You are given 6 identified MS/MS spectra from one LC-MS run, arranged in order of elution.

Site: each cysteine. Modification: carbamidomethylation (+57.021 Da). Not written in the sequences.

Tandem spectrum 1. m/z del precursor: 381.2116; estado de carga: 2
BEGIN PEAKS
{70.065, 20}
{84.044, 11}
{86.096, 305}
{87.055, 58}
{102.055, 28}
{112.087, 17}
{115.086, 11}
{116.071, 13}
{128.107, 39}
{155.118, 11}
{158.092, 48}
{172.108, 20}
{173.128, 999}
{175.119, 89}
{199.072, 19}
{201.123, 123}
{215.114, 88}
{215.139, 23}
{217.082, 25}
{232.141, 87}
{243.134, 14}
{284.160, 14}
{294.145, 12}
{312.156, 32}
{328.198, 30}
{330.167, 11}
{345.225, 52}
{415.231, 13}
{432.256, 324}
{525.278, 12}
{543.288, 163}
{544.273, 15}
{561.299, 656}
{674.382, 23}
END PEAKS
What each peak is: 175.119 = y1 +R | 232.141 = y2 +G | 345.225 = y3 +I | 432.256 = y4 +S | 561.299 = y5 +E | 674.382 = y6 +L | 201.123 = b2 +SL | 330.167 = b3 +E | 158.092 = y1-17 | 215.114 = y2-17 | 328.198 = y3-17 | 415.231 = y4-17 | 543.288 = y5-18 | 544.273 = y5-17 | 312.156 = b3-18 | 173.128 = a2 | 199.072 = int(ES-18) | 215.139 = int(LE-28) | 217.082 = int(ES) | 243.134 = int(LE) | 84.044 = imm. E-18 | 86.096 = imm. L/I | 102.055 = imm. E | 112.087 = imm. R-17
Best match: SLESIGR
Confidence in the match: 0.99
Modifications: none
Explained intensity: 94%
Measured neutral mass: 760.409 Da

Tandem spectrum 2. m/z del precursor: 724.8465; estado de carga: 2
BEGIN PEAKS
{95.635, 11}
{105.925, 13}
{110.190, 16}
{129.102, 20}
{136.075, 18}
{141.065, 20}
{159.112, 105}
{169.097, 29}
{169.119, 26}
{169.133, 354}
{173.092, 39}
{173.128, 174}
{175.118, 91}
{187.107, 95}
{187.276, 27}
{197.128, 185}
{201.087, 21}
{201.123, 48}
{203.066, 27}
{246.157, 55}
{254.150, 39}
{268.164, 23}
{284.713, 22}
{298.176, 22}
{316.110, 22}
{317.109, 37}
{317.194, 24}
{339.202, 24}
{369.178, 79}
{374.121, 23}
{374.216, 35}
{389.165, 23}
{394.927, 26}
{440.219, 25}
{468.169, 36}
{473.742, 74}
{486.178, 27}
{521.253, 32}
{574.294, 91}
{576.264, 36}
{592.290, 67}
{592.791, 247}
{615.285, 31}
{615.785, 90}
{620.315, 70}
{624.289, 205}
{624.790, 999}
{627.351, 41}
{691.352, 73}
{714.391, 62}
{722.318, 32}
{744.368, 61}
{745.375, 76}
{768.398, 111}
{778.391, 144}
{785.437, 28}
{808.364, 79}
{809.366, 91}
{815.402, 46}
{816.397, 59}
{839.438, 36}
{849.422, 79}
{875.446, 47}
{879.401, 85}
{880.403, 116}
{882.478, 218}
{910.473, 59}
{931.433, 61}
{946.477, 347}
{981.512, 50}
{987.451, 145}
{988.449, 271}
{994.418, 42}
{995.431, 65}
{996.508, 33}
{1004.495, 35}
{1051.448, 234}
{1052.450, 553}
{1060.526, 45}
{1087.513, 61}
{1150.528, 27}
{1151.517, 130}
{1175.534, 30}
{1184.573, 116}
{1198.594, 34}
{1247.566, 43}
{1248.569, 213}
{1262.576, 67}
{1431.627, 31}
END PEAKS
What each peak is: 175.118 = y1 +R | 246.157 = y2 +A | 374.216 = y3 +Q | 521.253 = y4 +M(ox) | 620.315 = y5 +V | 691.352 = y6 +A | 778.391 = y7 +S | 849.422 = y8 +A | 946.477 = y9 +P | 473.742 = y9(2+) | 1060.526 = y10 +N | 1175.534 = y11 +D | 1262.576 = y12 +S | 187.107 = b2 +SV | 389.165 = b4 +SD | 714.391 = y7-64 | 882.478 = y9-64 | 169.097 = b2-18 | 486.178 = b5-17 | 159.112 = a2
Best match: SVSDNPASAVM(ox)QAR
Confidence in the match: 0.99
Modifications: oxidation on M11
Explained intensity: 21%
Taxon: Toxoplasma gondii
Measured neutral mass: 1447.678 Da

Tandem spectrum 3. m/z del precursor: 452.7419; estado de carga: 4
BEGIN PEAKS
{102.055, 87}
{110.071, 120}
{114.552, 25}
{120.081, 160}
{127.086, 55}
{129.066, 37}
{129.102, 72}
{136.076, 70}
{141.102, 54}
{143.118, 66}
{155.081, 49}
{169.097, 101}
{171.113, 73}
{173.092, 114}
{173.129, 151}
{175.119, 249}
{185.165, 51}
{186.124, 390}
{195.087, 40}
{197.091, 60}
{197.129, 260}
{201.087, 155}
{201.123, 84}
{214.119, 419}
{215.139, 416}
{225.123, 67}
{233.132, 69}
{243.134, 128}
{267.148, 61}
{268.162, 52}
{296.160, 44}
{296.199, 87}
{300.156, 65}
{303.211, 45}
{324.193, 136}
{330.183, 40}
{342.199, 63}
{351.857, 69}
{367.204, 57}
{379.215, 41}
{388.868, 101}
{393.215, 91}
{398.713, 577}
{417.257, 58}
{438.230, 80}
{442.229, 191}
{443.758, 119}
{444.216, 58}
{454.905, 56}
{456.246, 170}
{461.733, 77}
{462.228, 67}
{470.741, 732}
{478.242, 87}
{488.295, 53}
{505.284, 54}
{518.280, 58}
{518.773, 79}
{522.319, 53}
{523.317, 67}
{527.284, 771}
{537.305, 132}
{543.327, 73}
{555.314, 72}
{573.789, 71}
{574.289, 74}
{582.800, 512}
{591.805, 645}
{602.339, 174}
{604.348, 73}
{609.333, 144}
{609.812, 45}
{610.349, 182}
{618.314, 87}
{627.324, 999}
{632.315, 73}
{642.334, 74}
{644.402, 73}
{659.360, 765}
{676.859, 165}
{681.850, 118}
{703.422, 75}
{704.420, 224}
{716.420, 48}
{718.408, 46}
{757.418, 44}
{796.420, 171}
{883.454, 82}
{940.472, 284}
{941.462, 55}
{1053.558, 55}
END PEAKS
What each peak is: 175.119 = y1 +R | 303.211 = y2 +K | 417.257 = y3 +N | 488.295 = y4 +A | 602.339 = y5 +N | 659.360 = y6 +G | 330.183 = y6(2+) | 796.420 = y7 +H | 398.713 = y7(2+) | 883.454 = y8 +S | 442.229 = y8(2+) | 940.472 = y9 +G | 470.741 = y9(2+) | 1053.558 = y10 +L | 527.284 = y10(2+) | 351.857 = y10(3+) | 591.805 = y11(2+) +E | 627.324 = y12(2+) +A | 676.859 = y13(2+) +V | 243.134 = b2 +EL | 342.199 = b3 +V | 456.246 = b4 +N | 555.314 = b5 +V | 642.334 = y6-17 | 461.733 = y9-18(2+) | 462.228 = y9-17(2+) | 518.280 = y10-18(2+) | 518.773 = y10-17(2+) | 582.800 = y11-18(2+) | 618.314 = y12-18(2+) | 225.123 = b2-18 | 324.193 = b3-18 | 438.230 = b4-18 | 537.305 = b5-18 | 609.333 = b6-17 | 102.055 = a1 | 215.139 = a2 | 143.118 = int(VA-28) | 171.113 = int(VA) | 173.092 = int(AE-28) | 186.124 = int(VN-28) | 195.087 = int(HG) | 201.087 = int(AE) | 214.119 = int(VN) | 300.156 = int(VAE) | 110.071 = imm. H
Best match: ELVNVAELGSHGNANKR
Confidence in the match: 0.99
Modifications: none
Explained intensity: 74%
Taxon: Toxoplasma gondii
Measured neutral mass: 1806.938 Da

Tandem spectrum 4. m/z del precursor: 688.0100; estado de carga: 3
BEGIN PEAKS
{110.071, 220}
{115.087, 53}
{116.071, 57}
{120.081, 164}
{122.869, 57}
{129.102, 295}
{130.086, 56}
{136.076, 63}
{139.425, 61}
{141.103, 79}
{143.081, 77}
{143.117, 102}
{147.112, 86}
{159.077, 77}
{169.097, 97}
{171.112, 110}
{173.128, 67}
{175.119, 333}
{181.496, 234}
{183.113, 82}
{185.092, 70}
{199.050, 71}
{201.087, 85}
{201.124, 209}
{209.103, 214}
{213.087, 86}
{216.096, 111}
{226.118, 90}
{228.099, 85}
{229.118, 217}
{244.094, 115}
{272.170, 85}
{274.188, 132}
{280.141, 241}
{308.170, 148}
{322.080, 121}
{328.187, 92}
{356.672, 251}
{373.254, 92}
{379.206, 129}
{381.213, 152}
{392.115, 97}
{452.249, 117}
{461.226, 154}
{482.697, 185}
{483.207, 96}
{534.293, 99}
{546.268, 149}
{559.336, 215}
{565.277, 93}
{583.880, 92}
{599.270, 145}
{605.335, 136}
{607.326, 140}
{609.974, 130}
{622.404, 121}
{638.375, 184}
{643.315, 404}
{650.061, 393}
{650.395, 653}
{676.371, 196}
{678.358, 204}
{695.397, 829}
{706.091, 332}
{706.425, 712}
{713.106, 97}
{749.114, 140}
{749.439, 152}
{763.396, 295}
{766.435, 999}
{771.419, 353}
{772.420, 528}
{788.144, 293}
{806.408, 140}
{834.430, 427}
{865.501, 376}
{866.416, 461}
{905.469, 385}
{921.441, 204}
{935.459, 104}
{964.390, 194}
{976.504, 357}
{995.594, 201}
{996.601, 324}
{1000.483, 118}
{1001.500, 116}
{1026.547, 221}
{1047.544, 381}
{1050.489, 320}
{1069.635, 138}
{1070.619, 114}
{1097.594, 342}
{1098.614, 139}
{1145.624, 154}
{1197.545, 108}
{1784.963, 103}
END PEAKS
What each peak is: 175.119 = y1 +R | 274.188 = y2 +V | 638.375 = y6 | 695.397 = y7 +G | 766.435 = y8 +A | 865.501 = y9 +V | 171.112 = b2 +LG | 308.170 = b3 +H | 379.206 = b4 +A | 607.326 = b6 +DL | 678.358 = b7 +A | 806.408 = b8 +Q | 921.441 = b9 +D | 461.226 = b9(2+) | 1050.489 = b10 +E | 599.270 = b11(2+) +M(ox) | 935.459 = b19-18(2+) | 143.117 = a2 | 392.115 = int(DEM(ox)) | 110.071 = imm. H
Best match: LGHADLAQDEM(ox)VAGGGHIVR
Confidence in the match: 0.99
Modifications: oxidation on M11
Explained intensity: 26%
Taxon: Toxoplasma gondii
Measured neutral mass: 2061.008 Da
Likely also present: EVVAAAASAASSAAAK (2+), giving 147.112 = y1 | 229.118 = b2 | 328.187 = b3 | 534.293 = y6 | 763.396 = y9 | 834.430 = y10 | 905.469 = y11 | 976.504 = y12 | 1047.544 = y13

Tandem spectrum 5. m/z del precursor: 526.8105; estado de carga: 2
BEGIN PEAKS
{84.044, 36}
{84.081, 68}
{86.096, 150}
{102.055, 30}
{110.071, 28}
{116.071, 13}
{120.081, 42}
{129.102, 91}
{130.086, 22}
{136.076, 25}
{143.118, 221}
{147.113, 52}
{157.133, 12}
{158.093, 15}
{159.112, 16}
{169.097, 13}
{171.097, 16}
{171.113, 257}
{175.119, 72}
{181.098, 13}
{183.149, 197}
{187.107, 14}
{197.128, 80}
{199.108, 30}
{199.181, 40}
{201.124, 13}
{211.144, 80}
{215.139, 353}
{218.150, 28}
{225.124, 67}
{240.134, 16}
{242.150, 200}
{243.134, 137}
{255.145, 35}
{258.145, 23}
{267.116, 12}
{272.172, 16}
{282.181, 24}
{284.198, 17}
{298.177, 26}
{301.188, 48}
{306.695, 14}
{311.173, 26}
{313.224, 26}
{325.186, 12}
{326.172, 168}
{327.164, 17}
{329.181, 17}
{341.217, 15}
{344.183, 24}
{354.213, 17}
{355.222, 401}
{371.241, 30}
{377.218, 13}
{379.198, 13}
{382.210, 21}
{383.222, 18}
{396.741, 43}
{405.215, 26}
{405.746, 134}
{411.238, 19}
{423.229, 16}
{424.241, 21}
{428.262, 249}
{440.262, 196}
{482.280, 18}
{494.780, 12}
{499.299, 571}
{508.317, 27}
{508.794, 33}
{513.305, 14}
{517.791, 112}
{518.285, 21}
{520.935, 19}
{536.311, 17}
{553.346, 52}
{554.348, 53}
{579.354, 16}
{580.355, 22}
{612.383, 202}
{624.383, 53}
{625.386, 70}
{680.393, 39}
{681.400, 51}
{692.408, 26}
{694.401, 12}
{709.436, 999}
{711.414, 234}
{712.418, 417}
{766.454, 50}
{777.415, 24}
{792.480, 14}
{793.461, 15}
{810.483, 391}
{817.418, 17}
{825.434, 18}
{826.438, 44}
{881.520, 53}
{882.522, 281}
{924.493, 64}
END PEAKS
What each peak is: 175.119 = y1 +R | 371.241 = y3 +PV | 428.262 = y4 +G | 499.299 = y5 +A | 612.383 = y6 +I | 306.695 = y6(2+) | 709.436 = y7 +P | 355.222 = y7(2+) | 810.483 = y8 +T | 405.746 = y8(2+) | 243.134 = b2 +EI | 344.183 = b3 +T | 158.093 = y1-17 | 354.213 = y3-17 | 411.238 = y4-17 | 692.408 = y7-17 | 792.480 = y8-18 | 793.461 = y8-17 | 396.741 = y8-18(2+) | 225.124 = b2-18 | 326.172 = b3-18 | 536.311 = b5-18 | 102.055 = a1 | 215.139 = a2 | 181.098 = int(TP-18) | 183.149 = int(PI-28) | 197.128 = int(PV) | 199.108 = int(TP) | 211.144 = int(PI) | 282.181 = int(PIA) | 325.186 = int(AGPV) | 84.044 = imm. E-18 | 86.096 = imm. L/I
Best match: EITPIAGPVR
Confidence in the match: 0.98
Modifications: none
Explained intensity: 56%
Taxon: Toxoplasma gondii
Measured neutral mass: 1051.606 Da
Likely also present: AVAVSALPAPR (2+), giving 171.113 = b2 | 242.150 = b3 | 272.172 = y2 | 341.217 = b4 | 440.262 = y4 | 553.346 = y5 | 624.383 = y6 | 711.414 = y7 | 881.520 = y9

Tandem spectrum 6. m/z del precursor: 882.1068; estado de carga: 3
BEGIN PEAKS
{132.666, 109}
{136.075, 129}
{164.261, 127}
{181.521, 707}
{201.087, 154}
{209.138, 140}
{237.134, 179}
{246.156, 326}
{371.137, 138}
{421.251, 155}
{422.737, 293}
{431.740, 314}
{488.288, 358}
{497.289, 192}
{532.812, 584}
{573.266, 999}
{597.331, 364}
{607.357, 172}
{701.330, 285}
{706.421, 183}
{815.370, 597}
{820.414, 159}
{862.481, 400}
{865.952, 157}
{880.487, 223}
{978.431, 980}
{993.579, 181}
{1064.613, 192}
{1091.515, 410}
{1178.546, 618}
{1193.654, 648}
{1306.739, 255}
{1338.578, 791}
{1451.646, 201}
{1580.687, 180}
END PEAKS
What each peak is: 246.156 = y2 +AR | 573.266 = y5 +PDD | 701.330 = y6 +Q | 815.370 = y7 +N | 978.431 = y8 +Y | 1091.515 = y9 +L | 1178.546 = y10 +S | 1338.578 = y11 +C | 1451.646 = y12 +L | 1580.687 = y13 +E | 237.134 = b2 +HV | 421.251 = b4 +LA | 607.357 = b6 +SV | 706.421 = b7 +V | 880.487 = b9 +SS | 993.579 = b10 +L | 497.289 = b10(2+) | 1064.613 = b11 +A | 532.812 = b11(2+) | 1193.654 = b12 +E | 597.331 = b12(2+) | 1306.739 = b13 +L | 862.481 = b9-18 | 431.740 = b9-18(2+) | 488.288 = b10-18(2+) | 209.138 = a2 | 201.087 = int(AE) | 136.075 = imm. Y
Best match: HVLASVVSSLAELCSLYNQPDDAR
Confidence in the match: 0.99
Modifications: only the fixed ones
Explained intensity: 86%
Taxon: Toxoplasma gondii
Measured neutral mass: 2643.299 Da

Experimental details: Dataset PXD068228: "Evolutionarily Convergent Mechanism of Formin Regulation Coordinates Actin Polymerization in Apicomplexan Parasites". The biological source of the sample is Toxoplasma gondii ME49. Experimental condition: strain: ME49; extract: in-gel tryptic digest. Protein cleavage by trypsin. The instrument was Orbitrap Eclipse.